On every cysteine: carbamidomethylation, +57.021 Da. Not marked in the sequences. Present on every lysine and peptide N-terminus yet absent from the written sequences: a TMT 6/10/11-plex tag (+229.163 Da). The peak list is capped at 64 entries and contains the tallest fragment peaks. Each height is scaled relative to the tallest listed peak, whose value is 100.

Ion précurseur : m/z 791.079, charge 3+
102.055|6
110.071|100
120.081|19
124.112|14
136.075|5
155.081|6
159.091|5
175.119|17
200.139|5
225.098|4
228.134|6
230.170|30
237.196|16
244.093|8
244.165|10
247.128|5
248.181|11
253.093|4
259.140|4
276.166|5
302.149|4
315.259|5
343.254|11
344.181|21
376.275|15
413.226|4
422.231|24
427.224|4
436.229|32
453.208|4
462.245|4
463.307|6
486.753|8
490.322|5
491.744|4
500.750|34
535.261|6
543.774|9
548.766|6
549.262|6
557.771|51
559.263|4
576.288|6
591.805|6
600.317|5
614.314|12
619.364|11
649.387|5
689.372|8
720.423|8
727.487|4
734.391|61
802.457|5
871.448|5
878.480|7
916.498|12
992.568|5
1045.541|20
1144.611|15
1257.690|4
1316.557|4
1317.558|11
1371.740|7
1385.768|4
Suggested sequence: IFEDHENLVENLLNWTR
How sure: 0.99
Modified residues: only the fixed ones
Chemical formula: C104[13C]4H164N27[15N]O32
Calculated mass: 2370.2171 Da
Intensity explained: 71%
Protein's organism: Mus musculus
Residues the ladder does not order: none
Marked peaks:
110.071	H immonium
734.391	b4+
557.771	b7++
500.750	b6++
436.229	b5++
230.170	tag ion
1045.541	y8+
120.081	F immonium
175.119	y1+
1144.611	y9+
614.314	b8++
916.498	y7+
619.364	b3+
343.254	b1+
689.372	y5+
244.093	internal EN
1371.740	y11+
576.288	y4+
549.262	b7-NH3++
102.055	E immonium
548.766	b7-H2O++
228.134	internal NL
315.259	a1+
490.322	b2+
200.139	internal NL-CO
802.457	y6+
871.448	b5+
159.091	W immonium
276.166	y2+
462.245	y3+
559.263	y4-NH3+
427.224	b5-H2O++
491.744	b6-H2O++
225.098	internal DH-CO
259.140	y2-NH3+
1257.690	y10+
253.093	internal DH

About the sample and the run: The sample under study is from Mus musculus. Sample conditions: material: primary lung fibroblasts; tmt channels: control, hypoosmotic, hyperosmotic, low temperature, high temperature (duplicates) mixed in one run. The digest was prepared with trypsin. Data were collected with HCD fragmentation on Q Exactive.